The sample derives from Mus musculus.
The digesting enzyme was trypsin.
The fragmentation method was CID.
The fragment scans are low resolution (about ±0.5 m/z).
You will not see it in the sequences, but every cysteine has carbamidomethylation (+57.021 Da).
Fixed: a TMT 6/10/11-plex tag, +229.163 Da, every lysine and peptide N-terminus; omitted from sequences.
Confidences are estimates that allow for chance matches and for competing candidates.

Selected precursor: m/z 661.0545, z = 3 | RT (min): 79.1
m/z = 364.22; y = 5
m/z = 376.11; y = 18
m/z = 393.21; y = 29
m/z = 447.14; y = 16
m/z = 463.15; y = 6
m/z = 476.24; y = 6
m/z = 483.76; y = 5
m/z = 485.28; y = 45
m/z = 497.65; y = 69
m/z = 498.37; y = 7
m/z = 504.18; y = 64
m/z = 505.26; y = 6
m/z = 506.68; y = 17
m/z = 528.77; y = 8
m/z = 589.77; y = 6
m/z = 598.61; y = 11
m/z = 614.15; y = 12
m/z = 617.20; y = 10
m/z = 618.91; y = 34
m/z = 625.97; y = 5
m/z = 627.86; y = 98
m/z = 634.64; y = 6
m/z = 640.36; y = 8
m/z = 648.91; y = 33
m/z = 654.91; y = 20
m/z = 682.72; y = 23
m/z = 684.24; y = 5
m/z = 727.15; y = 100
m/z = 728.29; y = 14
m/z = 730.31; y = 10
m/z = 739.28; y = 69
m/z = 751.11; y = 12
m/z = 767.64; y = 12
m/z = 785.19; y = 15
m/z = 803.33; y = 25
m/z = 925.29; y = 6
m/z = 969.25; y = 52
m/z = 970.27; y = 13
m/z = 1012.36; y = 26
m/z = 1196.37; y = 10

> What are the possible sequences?
  GAAGGALPTSPSPALGAK (prob. 99%)

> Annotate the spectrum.
364.22  b7^2+
376.11  y1
393.21  y6^2+
447.14  y2
463.15  b9^2+
485.28  y8^2+
497.65  b10-H2O^2+
504.18  y3
505.26  y3 M+1
506.68  b10^2+
528.77  y9^2+
589.77  b12-H2O^2+
598.61  b12^2+
614.15  b6
617.20  y4
618.91  y11-H2O^2+
627.86  y11^2+
654.91  precursor-H2O^3+
682.72  b14^2+
684.24  y12^2+
727.15  b7
728.29  b7 M+1
730.31  b15-H2O^2+
739.28  b15^2+
767.64  b16^2+ or y15-H2O^2+
785.19  y6
803.33  b17^2+ or y16-H2O^2+
925.29  b9
969.25  y8
970.27  y8 M+1
1012.36  b10
1196.37  b12

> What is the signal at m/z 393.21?
m/z 393.21 is labelled y6^2+, which refers to the last 6 residues (PALGAK), charge 2+.